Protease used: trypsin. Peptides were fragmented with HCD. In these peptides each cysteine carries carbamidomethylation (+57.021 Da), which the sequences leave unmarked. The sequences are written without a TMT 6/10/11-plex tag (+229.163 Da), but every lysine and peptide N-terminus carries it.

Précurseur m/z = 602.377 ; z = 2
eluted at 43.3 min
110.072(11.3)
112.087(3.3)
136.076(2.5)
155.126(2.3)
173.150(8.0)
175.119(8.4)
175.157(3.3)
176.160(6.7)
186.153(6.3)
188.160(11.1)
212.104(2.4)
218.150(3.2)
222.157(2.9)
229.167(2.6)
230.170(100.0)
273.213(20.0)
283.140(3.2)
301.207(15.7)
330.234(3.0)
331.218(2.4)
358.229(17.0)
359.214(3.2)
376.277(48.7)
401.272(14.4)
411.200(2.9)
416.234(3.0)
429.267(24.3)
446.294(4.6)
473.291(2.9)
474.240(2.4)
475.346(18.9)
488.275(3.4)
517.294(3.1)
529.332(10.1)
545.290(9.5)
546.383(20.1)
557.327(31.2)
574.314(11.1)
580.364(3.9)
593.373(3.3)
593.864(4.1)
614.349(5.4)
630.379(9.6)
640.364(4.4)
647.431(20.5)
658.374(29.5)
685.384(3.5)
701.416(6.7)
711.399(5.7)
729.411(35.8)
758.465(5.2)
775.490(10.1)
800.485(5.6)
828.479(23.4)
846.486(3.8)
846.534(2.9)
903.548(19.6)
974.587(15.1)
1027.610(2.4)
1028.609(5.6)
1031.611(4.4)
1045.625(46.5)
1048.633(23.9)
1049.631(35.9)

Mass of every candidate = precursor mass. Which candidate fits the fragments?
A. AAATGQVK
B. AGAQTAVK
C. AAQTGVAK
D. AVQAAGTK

Candidate B: AGAQTAVK.

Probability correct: 0.99
Annotation: y1 +K at 376.277, y2 +V at 475.346, y3 +A at 546.383, y4 +T at 647.431, y5 +Q at 775.490, y6 +A at 846.534, y7 +G at 903.548, b1 +A at 301.207, b2 +G at 358.229, b3 +A at 429.267, b4 +Q at 557.327, b5 +T at 658.374, b6 +A at 729.411, b7 +V at 828.479, y5-NH3 at 758.465, b5-H2O at 640.364, b6-H2O at 711.399, a1 at 273.213, a2 at 330.234, a3 at 401.272, a4 at 529.332, a5 at 630.379, a6 at 701.416, a7 at 800.485, p-H2O++ at 593.373, p-NH3++ at 593.864, tag ion at 230.170